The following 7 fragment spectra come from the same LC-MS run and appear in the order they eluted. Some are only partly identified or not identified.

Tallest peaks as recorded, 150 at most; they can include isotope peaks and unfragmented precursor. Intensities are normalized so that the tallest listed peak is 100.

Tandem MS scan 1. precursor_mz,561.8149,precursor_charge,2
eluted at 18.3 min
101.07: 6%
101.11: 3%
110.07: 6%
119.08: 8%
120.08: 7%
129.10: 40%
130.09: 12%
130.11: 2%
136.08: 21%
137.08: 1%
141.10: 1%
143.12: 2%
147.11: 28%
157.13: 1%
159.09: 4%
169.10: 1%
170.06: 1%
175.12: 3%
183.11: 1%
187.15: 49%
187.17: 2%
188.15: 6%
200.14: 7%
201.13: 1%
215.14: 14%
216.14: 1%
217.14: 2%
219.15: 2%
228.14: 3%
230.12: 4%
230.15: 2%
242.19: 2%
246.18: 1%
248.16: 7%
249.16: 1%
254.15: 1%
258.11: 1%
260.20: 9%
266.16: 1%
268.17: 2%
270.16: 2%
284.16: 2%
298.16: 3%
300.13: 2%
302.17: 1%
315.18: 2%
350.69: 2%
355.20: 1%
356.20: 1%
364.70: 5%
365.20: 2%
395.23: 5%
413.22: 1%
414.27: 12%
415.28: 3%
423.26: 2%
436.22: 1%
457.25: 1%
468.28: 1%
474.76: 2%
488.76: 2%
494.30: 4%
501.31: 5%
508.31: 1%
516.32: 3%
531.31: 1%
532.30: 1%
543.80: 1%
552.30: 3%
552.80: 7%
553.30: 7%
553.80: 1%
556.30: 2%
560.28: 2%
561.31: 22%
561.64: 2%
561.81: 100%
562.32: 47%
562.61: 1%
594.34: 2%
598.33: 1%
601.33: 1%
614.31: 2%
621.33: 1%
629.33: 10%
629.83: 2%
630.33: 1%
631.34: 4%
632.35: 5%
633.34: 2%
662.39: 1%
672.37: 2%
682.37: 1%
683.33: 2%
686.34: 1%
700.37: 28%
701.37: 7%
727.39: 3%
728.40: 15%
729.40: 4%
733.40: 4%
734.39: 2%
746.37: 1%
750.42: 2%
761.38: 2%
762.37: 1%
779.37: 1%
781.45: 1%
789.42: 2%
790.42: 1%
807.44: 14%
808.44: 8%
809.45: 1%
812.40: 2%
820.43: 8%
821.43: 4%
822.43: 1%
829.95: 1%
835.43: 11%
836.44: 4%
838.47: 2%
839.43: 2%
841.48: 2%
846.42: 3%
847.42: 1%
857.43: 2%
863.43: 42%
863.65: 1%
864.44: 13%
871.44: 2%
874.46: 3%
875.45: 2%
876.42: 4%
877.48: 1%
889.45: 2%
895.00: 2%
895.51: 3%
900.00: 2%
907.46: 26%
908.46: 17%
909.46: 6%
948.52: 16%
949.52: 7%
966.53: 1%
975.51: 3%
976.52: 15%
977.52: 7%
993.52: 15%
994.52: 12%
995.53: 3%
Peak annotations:
m/z 147.11: y1
m/z 260.20: y2
m/z 423.26: y3
m/z 494.30: y4
m/z 629.33: b5
m/z 700.37: b6
m/z 350.69: b6^2
m/z 863.43: b7
m/z 976.52: b8
m/z 488.76: b8^2
m/z 129.10: y1-H2O
m/z 130.09: y1-NH3
m/z 242.19: y2-H2O
m/z 683.33: b6-NH3
m/z 601.33: a5
m/z 672.37: a6
m/z 835.43: a7
m/z 948.52: a8
m/z 561.81: prec^2
m/z 101.11: imm K
m/z 136.08: imm Y
m/z 130.11: y1-H2O isotope
m/z 137.08: imm Y isotope
m/z 562.32: prec^2 isotope
m/z 630.33: b5 isotope
m/z 701.37: b6 isotope
m/z 836.44: a7 isotope
m/z 864.44: b7 isotope
m/z 949.52: a8 isotope
m/z 977.52: b8 isotope
First choice: RETLEAYIK
Confidence in the match: leaning, 65%
Could also be: KWGNQLFTK with an M+1 precursor [doubtful, 15%]; none of these [doubtful, 20%]

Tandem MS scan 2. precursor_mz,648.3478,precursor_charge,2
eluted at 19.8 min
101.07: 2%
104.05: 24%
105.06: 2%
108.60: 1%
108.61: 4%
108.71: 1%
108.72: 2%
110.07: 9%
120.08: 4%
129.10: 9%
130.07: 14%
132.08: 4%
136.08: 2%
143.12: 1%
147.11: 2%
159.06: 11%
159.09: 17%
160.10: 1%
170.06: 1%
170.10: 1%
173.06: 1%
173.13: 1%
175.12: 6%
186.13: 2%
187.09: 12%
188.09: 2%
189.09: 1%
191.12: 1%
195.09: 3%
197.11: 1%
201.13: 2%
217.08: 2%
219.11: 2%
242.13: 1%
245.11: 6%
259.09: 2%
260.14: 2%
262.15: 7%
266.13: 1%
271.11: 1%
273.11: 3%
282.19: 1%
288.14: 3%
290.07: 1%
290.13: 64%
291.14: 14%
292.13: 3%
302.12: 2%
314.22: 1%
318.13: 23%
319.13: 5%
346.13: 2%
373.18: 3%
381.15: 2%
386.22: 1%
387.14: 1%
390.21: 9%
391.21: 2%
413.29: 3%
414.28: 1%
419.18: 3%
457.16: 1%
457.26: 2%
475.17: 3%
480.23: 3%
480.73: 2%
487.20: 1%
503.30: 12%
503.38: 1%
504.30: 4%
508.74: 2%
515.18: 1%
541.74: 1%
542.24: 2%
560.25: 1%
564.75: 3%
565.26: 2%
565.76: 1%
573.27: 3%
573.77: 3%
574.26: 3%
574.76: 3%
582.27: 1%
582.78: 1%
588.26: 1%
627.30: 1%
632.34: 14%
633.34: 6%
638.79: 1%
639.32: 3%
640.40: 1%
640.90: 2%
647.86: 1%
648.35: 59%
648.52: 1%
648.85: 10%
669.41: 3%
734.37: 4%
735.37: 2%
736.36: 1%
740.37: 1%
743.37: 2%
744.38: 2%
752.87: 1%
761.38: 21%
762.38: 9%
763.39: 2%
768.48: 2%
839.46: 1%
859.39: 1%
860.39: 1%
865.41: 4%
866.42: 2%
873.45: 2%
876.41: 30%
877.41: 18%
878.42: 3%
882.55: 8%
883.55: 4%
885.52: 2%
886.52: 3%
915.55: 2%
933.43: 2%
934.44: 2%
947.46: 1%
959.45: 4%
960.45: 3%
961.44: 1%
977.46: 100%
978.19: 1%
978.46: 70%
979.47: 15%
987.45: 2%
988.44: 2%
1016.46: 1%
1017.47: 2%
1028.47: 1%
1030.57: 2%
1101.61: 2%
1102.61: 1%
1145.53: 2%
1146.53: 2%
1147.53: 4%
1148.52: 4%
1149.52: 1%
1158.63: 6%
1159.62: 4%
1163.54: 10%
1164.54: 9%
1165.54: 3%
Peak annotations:
m/z 175.12: y1
m/z 386.22: y3
m/z 457.26: y4
m/z 669.41: y6
m/z 768.48: y7
m/z 915.55: y8
m/z 1030.57: y9
m/z 1101.61: y10
m/z 1158.63: y11
m/z 195.09: b2
m/z 266.13: b3
m/z 381.15: b4
m/z 627.30: b6
m/z 740.37: b7
m/z 839.46: b8
m/z 648.35: prec^2
m/z 110.07: imm H
m/z 120.08: imm F
m/z 1102.61: y10 isotope
First choice: HGADFVLVAPNR
Confidence in the match: fairly confident, 90%
Could also be: n/a
Monoisotopic mass: 1294.6782 Da
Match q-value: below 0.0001
Source protein: DNA-directed RNA polymerase subunit beta (rpoB, A0A8S0VVU2)
Residues: 508-519
Probable co-eluting peptide: MWTDEEIQSR [z=2] - y2 262.15, b2 318.13, y3 390.21, b3 419.18, y4 503.30, y5 632.34, y6 761.38, y7 876.41, y8 977.46, y9 1163.54

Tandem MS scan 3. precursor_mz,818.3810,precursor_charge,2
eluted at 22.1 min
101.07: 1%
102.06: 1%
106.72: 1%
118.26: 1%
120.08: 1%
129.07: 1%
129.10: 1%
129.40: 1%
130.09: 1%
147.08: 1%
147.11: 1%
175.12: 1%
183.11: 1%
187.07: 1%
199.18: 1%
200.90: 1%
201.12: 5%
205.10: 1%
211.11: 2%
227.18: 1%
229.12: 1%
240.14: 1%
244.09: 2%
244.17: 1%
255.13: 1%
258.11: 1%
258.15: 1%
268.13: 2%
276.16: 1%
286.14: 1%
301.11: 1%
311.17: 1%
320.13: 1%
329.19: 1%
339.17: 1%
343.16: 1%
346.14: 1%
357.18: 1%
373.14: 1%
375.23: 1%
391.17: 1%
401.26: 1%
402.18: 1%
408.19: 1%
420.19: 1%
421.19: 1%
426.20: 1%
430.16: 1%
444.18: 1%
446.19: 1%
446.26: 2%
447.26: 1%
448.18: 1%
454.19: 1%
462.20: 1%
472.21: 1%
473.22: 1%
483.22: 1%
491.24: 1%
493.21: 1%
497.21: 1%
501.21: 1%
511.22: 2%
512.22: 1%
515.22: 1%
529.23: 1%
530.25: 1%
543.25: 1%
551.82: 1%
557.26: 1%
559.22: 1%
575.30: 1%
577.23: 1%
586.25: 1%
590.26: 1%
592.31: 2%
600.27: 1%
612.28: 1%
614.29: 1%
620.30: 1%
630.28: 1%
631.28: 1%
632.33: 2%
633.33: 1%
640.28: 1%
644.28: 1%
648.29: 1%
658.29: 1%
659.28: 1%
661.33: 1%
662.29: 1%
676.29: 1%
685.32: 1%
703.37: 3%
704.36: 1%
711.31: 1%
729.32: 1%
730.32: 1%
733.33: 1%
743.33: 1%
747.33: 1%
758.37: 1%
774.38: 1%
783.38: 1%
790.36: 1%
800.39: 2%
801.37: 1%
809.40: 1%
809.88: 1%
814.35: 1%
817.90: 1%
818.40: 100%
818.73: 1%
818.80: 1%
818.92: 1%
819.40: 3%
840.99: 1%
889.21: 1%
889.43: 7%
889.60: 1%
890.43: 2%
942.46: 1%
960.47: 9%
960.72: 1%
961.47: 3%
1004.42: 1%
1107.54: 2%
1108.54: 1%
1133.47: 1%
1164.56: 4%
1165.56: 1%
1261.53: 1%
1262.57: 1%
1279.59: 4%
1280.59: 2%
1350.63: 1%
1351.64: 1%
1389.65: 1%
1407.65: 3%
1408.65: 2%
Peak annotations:
m/z 147.11: y1
m/z 276.16: y2
m/z 375.23: y3
m/z 446.26: y4
m/z 575.30: y5
m/z 632.33: y6
m/z 703.37: y7
m/z 889.43: y9
m/z 960.47: y10
m/z 1107.54: y11
m/z 1164.56: y12
m/z 1279.59: y13
m/z 1350.63: y14
m/z 1407.65: y15
m/z 229.12: b2
m/z 286.14: b3
m/z 357.18: b4
m/z 472.21: b5
m/z 529.23: b6
m/z 747.33: b8
m/z 1261.53: b14
m/z 129.10: y1-H2O
m/z 130.09: y1-NH3
m/z 800.39: y8-H2O
m/z 801.37: y8-NH3
m/z 942.46: y10-H2O
m/z 1262.57: y13-NH3
m/z 211.11: b2-H2O
m/z 268.13: b3-H2O
m/z 339.17: b4-H2O
m/z 454.19: b5-H2O
m/z 511.22: b6-H2O
m/z 658.29: b7-H2O
m/z 729.32: b8-H2O
m/z 102.06: a1
m/z 201.12: a2
m/z 258.15: a3
m/z 101.07: GA-CO internal
m/z 129.07: GA internal
m/z 187.07: AD internal
m/z 205.10: GF internal
m/z 244.09: GAD internal
m/z 301.11: GADG internal
m/z 320.13: DGF internal
m/z 343.16: VGAD internal
m/z 373.14: DAGE internal
m/z 391.17: ADGF internal
m/z 120.08: imm F
m/z 447.26: y4 isotope
m/z 512.22: b6-H2O isotope
m/z 633.33: y6 isotope
m/z 730.32: b8-H2O isotope
m/z 890.43: y9 isotope
m/z 961.47: y10 isotope
m/z 1108.54: y11 isotope
m/z 1165.56: y12 isotope
m/z 1280.59: y13 isotope
m/z 1351.64: y14 isotope
m/z 1408.65: y15 isotope
First choice: EVGADGFAADAGEAVEK
Confidence in the match: confident, 99%
Could also be: n/a
Monoisotopic mass: 1634.7424 Da
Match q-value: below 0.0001
Source protein: Cobalamin (Vitamin B12)-binding domain protein (DEACI_1352, A0A8S0WN45)
Residues: 187-203

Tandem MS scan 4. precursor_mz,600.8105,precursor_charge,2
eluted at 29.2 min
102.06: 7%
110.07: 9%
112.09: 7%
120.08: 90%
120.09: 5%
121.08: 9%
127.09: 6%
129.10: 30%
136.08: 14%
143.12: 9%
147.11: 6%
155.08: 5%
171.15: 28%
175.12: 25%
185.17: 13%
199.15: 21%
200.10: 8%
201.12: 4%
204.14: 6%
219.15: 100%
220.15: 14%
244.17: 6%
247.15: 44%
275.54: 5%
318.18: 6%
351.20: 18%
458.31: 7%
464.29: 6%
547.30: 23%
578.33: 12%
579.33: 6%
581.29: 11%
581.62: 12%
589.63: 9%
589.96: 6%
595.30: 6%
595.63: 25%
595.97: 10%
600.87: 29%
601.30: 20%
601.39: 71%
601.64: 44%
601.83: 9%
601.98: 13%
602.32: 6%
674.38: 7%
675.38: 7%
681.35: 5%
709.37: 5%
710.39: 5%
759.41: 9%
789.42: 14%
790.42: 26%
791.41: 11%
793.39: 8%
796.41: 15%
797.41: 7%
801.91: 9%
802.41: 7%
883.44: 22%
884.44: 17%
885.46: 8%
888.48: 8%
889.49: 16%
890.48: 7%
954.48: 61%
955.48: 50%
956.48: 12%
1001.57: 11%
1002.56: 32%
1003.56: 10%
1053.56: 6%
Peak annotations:
m/z 147.11: y1
m/z 204.14: y2
m/z 351.20: y3
m/z 464.29: y4
m/z 578.33: y6
m/z 796.41: y8
m/z 883.44: y9
m/z 954.48: y10
m/z 247.15: b2
m/z 318.18: b3
m/z 129.10: y1-H2O
m/z 219.15: a2
m/z 120.08: imm F
m/z 121.08: imm F isotope
m/z 220.15: a2 isotope
m/z 579.33: y6 isotope
m/z 884.44: y9 isotope
m/z 955.48: y10 isotope
m/z 956.48: y10 2nd isotope
First choice: FVASSMGGLFGK
Confidence in the match: confident, 99%
Could also be: n/a
Monoisotopic mass: 1199.6009 Da
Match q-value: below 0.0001
Source protein: Cobalt ABC transporter, inner membrane subunit CbiQ (DEACI_1324, A0A8S0WX18)
Residues: 246-257
Probable co-eluting peptide: VVLVDTDIGLR [z=2] - y1 175.12, b2 199.15, y4 458.31, y7 789.42, y8 888.48, y9 1001.57

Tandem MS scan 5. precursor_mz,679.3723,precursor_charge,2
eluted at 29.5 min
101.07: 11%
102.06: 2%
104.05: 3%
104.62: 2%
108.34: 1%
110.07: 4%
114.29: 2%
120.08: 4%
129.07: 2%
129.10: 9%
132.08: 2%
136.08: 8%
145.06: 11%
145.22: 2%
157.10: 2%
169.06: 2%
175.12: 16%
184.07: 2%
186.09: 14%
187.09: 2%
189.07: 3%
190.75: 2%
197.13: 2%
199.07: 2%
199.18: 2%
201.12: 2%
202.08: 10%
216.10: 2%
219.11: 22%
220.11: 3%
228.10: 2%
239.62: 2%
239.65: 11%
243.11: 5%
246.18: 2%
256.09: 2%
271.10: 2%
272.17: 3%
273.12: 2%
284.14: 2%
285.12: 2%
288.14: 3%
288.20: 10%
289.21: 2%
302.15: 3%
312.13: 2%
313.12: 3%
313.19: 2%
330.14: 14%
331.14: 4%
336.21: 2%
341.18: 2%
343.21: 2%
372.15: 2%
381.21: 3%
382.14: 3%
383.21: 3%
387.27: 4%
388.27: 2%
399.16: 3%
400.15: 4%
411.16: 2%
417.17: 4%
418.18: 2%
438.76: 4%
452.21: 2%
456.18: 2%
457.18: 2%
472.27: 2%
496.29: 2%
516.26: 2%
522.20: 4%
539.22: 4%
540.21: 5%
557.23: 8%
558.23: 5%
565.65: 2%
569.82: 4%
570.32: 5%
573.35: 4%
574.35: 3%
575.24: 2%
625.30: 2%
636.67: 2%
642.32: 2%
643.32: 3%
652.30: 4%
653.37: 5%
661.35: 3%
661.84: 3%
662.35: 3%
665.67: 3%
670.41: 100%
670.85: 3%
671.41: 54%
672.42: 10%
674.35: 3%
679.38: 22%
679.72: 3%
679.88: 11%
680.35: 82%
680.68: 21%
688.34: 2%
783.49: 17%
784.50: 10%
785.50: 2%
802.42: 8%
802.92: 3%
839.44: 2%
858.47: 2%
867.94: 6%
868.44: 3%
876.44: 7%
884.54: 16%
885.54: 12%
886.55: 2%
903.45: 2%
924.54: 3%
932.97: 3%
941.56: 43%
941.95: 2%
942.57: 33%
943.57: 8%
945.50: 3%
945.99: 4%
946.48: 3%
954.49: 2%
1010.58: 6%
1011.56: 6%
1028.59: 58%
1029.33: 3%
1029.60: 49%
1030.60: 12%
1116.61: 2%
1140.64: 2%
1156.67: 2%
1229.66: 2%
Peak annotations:
m/z 175.12: y1
m/z 288.20: y2
m/z 387.27: y3
m/z 573.35: y4
m/z 670.41: y5
m/z 783.49: y6
m/z 884.54: y7
m/z 941.56: y8
m/z 1028.59: y9
m/z 145.06: b2
m/z 202.08: b3
m/z 330.14: b4
m/z 417.17: b5
m/z 924.54: y8-NH3
m/z 1010.58: y9-H2O
m/z 1011.56: y9-NH3
m/z 569.82: y10-H2O^2
m/z 570.32: y10-NH3^2
m/z 184.07: b3-H2O
m/z 312.13: b4-H2O
m/z 313.12: b4-NH3
m/z 399.16: b5-H2O
m/z 400.15: b5-NH3
m/z 456.18: b6-H2O
m/z 557.23: b7-H2O
m/z 302.15: a4
m/z 670.85: prec-NH3^2
m/z 186.09: GQ internal
m/z 243.11: GGQ internal
m/z 273.12: GQS internal
m/z 284.14: PW internal
m/z 383.21: PWV internal
m/z 496.29: IPWV internal
m/z 101.07: imm Q
m/z 187.09: GQ internal isotope
m/z 289.21: y2 isotope
m/z 418.18: b5 isotope
m/z 574.35: y4 isotope
m/z 671.41: y5 isotope
m/z 672.42: y5 2nd isotope
m/z 784.50: y6 isotope
m/z 785.50: y6 2nd isotope
m/z 885.54: y7 isotope
m/z 886.55: y7 2nd isotope
m/z 942.57: y8 isotope
m/z 943.57: y8 2nd isotope
m/z 1029.60: y9 isotope
m/z 1030.60: y9 2nd isotope
First choice: SGGQSGTIPWVLR
Confidence in the match: confident, 99%
Could also be: n/a
Monoisotopic mass: 1356.7150 Da
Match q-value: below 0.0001
Source protein: Succinate-CoA ligase (ADP-forming) (DEACI_2823, A0A8S0W4H0)
Residues: 161-173

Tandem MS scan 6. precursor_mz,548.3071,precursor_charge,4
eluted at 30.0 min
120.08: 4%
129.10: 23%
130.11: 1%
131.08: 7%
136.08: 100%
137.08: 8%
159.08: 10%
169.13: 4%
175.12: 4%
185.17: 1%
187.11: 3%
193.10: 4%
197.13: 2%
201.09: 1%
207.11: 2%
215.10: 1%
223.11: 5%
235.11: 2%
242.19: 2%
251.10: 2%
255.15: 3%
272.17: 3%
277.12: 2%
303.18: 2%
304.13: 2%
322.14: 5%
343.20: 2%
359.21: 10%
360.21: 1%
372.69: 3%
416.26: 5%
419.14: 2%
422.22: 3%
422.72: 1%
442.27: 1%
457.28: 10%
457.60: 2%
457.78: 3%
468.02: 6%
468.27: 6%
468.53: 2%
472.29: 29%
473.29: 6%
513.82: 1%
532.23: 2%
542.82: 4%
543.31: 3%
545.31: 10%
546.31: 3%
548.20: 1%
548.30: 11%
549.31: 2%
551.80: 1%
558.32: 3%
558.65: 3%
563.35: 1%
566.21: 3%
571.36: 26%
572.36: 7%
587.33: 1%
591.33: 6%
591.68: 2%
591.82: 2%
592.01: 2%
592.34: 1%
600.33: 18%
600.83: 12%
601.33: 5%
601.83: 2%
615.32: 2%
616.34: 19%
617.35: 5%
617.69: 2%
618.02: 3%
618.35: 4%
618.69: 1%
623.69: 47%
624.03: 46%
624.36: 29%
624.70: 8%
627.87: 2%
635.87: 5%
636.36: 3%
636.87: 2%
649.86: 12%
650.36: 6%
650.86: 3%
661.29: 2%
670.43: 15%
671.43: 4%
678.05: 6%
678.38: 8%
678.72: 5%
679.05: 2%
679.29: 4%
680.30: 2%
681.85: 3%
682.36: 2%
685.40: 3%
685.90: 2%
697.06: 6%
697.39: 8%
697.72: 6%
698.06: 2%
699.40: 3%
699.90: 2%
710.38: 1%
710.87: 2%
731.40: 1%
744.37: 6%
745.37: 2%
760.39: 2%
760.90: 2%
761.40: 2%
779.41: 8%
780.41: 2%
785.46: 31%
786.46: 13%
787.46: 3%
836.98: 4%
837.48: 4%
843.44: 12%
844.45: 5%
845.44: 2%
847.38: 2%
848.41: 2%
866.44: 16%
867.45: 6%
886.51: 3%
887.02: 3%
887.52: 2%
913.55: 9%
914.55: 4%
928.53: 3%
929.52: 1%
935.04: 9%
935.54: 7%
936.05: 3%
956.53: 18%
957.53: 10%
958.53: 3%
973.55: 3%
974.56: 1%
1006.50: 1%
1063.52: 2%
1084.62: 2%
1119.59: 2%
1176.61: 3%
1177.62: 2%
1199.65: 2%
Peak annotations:
m/z 175.12: y1
m/z 272.17: y2
m/z 359.21: y3
m/z 472.29: y4
m/z 571.36: y5
m/z 670.43: y6
m/z 785.46: y7
m/z 913.55: y8
m/z 457.28: y8^2
m/z 513.82: y9^2
m/z 563.35: y10^2
m/z 627.87: y11^2
m/z 685.40: y12^2
m/z 836.98: y14^2
m/z 558.32: y14^3
m/z 886.51: y15^2
m/z 935.04: y16^2
m/z 623.69: y16^3
m/z 468.02: y16^4
m/z 678.05: y17^3
m/z 697.06: y18^3
m/z 159.08: b2
m/z 322.14: b3
m/z 255.15: y2-NH3
m/z 304.13: b3-H2O
m/z 131.08: a2
m/z 548.30: prec^4
m/z 169.13: PV-CO internal
m/z 187.11: DV-CO internal
m/z 197.13: PV internal
m/z 215.10: DV internal
m/z 242.19: LK internal
m/z 343.20: KDV internal
m/z 442.27: KDVV internal
m/z 615.32: PVFRD internal
m/z 744.37: PVFRDE internal
m/z 120.08: imm F
m/z 136.08: imm Y
m/z 137.08: imm Y isotope
m/z 360.21: y3 isotope
m/z 457.78: y8^2 isotope
m/z 468.27: y16^4 isotope
m/z 468.53: y16^4 2nd isotope
m/z 473.29: y4 isotope
m/z 558.65: y14^3 isotope
m/z 572.36: y5 isotope
m/z 624.03: y16^3 isotope
m/z 624.36: y16^3 2nd isotope
m/z 624.70: y16^3 3rd isotope
m/z 671.43: y6 isotope
m/z 678.38: y17^3 isotope
m/z 678.72: y17^3 2nd isotope
m/z 679.05: y17^3 3rd isotope
m/z 685.90: y12^2 isotope
m/z 697.39: y18^3 isotope
m/z 697.72: y18^3 2nd isotope
m/z 698.06: y18^3 3rd isotope
m/z 745.37: PVFRDE internal isotope
m/z 786.46: y7 isotope
m/z 787.46: y7 2nd isotope
m/z 837.48: y14^2 isotope
m/z 887.02: y15^2 isotope
m/z 887.52: y15^2 2nd isotope
m/z 914.55: y8 isotope
m/z 935.54: y16^2 isotope
First choice: TGYPVFRDEVLKDVVLSPR
Confidence in the match: confident, 99%
Could also be: n/a
Monoisotopic mass: 2189.1845 Da
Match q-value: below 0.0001
Source protein: Sulfite reductase (NADPH) (DEACI_4027, A0A8S0WRB9)
Residues: 289-307
Probable co-eluting peptide: FSDTDLVSYAEIQR [z=3] - b2 235.11, y2 303.18, y3 416.26, y4 545.31, b5 566.21, y5 616.34, y6 779.41, y7 866.44

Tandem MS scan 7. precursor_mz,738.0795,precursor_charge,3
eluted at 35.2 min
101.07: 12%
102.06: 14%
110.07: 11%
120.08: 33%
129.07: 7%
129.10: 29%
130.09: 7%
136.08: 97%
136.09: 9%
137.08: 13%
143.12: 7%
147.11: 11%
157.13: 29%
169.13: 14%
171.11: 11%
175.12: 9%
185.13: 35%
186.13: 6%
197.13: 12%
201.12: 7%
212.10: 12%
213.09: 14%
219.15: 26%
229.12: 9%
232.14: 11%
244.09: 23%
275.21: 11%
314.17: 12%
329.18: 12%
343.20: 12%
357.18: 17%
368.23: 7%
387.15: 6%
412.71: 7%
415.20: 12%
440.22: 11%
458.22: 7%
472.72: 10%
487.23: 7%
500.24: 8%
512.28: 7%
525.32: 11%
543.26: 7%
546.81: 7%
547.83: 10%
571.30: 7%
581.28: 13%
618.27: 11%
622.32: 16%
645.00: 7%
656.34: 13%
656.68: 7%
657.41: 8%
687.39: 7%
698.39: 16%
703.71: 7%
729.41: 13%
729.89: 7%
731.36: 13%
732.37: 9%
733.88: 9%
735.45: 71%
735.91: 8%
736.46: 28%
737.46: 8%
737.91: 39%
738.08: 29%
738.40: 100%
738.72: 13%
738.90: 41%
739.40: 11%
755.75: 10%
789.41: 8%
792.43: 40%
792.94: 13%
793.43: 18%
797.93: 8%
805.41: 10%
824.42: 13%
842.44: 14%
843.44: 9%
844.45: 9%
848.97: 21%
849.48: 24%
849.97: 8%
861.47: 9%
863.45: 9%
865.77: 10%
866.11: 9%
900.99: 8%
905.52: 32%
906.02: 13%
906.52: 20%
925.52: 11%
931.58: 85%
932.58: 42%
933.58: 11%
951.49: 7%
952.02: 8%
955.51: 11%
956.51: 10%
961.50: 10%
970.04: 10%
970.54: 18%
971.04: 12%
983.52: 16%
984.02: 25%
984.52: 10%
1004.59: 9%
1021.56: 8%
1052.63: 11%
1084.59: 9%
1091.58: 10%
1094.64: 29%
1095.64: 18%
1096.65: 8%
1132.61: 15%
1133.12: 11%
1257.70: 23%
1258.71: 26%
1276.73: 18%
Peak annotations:
m/z 147.11: y1
m/z 525.32: y4
m/z 735.45: y6
m/z 368.23: y6^2
m/z 931.58: y8
m/z 1094.64: y9
m/z 547.83: y9^2
m/z 1257.70: y10
m/z 185.13: b2
m/z 314.17: b3
m/z 955.51: b10
m/z 129.10: y1-H2O
m/z 130.09: y1-NH3
m/z 824.42: b9-H2O
m/z 157.13: a2
m/z 738.08: prec^3
m/z 343.20: IASA internal
m/z 387.15: AEAD internal
m/z 440.22: IYY internal
m/z 657.41: PVPLHL internal
m/z 101.07: imm Q
m/z 102.06: imm E
m/z 110.07: imm H
m/z 136.08: imm Y
m/z 137.08: imm Y isotope
m/z 736.46: y6 isotope
m/z 737.46: y6 2nd isotope
m/z 932.58: y8 isotope
m/z 933.58: y8 2nd isotope
m/z 1095.64: y9 isotope
m/z 1096.65: y9 2nd isotope
m/z 1258.71: y10 isotope
First choice: LAEADIASAIYYPVPLHLQK
Confidence in the match: fairly confident, 90%
Could also be: n/a
Monoisotopic mass: 2211.1940 Da
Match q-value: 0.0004
Source protein: DegT/DnrJ/EryC1/StrS aminotransferase family (DEACI_0259, A0A8S0VVJ4)
Residues: 299-318

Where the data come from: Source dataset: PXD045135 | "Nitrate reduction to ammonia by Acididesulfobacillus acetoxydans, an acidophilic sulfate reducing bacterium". Sample species: Acididesulfobacillus acetoxydans. Experimental condition: strain: DSM 29876; material: cells; medium: anoxic basal medium with glycerol and yeast extract; time: mid-exponential phase; treatment: nitrate as electron acceptor (20 mM nitrate). The proteins underwent trypsin digestion. Precursors were fragmented using HCD; instrument: Orbitrap Exploris 480.